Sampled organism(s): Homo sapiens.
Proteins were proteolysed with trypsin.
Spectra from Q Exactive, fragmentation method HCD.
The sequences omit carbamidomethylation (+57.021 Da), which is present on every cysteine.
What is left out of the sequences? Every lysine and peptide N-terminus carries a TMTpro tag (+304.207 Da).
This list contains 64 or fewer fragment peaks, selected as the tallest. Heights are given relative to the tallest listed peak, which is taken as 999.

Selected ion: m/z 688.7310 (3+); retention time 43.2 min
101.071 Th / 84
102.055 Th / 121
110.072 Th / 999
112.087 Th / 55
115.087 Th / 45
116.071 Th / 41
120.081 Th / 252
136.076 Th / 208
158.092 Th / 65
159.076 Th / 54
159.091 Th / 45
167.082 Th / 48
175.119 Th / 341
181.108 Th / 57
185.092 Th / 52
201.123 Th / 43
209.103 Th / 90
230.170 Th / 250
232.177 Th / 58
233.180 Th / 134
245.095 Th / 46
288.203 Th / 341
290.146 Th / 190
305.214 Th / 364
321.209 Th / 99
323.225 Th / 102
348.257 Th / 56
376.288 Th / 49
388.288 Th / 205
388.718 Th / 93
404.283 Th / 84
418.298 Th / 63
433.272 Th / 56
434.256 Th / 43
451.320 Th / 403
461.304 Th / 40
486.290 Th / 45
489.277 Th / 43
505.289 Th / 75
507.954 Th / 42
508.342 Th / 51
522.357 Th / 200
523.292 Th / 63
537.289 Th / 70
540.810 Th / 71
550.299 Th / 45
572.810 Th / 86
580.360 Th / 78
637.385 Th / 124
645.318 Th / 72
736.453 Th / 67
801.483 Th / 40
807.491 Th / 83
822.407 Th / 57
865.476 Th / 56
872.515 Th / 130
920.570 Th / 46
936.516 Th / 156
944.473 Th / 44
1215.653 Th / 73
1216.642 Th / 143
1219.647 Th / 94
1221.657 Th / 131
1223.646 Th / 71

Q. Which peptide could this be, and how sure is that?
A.
1) QM[+15.9949]LTAAHALAVDAK - 99%

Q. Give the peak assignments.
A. 101.07 (Q immonium), 110.07 (H immonium), 305.21 (cleaved tag), 433.27 (b1), 451.32 (y1), 522.36 (y2), 537.29 (b7(2+)), 572.81 (b8(2+)), 637.39 (y3), 736.45 (y4), 801.48 (b5-64), 807.49 (y5), 865.48 (b5), 872.52 (b6-64), 920.57 (y6), 936.52 (b6)

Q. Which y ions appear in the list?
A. y1, y2, y3, y4, y5 and y6.

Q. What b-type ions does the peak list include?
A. b1, b5, b6, b7 and b8.

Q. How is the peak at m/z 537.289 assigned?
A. m/z 537.289 is labelled b7(2+), which refers to the first 7 residues (QMLTAAH), charge 2+.